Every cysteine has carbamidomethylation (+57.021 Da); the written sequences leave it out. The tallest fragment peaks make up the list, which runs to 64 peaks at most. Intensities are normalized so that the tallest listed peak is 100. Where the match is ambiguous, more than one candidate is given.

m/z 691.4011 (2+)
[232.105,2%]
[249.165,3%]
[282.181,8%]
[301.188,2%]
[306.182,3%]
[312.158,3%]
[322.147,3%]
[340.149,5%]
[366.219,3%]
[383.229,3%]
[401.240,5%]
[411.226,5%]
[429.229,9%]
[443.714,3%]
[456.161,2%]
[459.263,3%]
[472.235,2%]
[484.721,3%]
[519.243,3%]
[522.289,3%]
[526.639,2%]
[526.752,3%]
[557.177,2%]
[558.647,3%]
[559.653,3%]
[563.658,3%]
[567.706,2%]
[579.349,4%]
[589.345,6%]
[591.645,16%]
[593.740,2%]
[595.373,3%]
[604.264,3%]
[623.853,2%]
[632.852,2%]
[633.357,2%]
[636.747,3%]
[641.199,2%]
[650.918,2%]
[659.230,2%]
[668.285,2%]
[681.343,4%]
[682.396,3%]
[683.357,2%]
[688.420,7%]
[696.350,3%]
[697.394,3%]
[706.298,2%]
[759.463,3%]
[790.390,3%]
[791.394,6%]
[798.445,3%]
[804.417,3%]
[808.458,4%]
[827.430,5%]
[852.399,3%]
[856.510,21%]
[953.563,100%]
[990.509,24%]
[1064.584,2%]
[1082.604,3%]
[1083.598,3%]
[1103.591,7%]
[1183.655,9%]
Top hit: VVTEPPAVTLLDK
Est. probability: 99%
Chemical formula: C63H108N14O20
Explained intensity: 52%
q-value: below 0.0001
Ions assigned:
* 589.35 = y5+
* 688.42 = y6+
* 759.46 = y7+
* 856.51 = y8+
* 953.56 = y9+
* 1082.60 = y10+
* 1183.66 = y11+
* 429.23 = b4+
* 1064.58 = y10-H2O+
* 632.85 = y12-H2O++
* 633.36 = y12-NH3++
* 282.18 = b3-H2O+
* 411.23 = b4-H2O+
* 401.24 = a4+
* 682.40 = prec-H2O++
* 579.35 = PPAVTL internal

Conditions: The sample originates from Bos taurus. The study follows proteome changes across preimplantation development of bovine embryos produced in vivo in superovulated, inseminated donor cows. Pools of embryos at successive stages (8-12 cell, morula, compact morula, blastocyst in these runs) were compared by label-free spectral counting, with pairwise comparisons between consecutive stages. Recorded for this sample: strain: Holstein (donor dams); material: pooled embryos; setting: developed in vivo; time: 8-12 cell stage. enzyme=trypsin. Spectra were acquired on timsTOF Pro.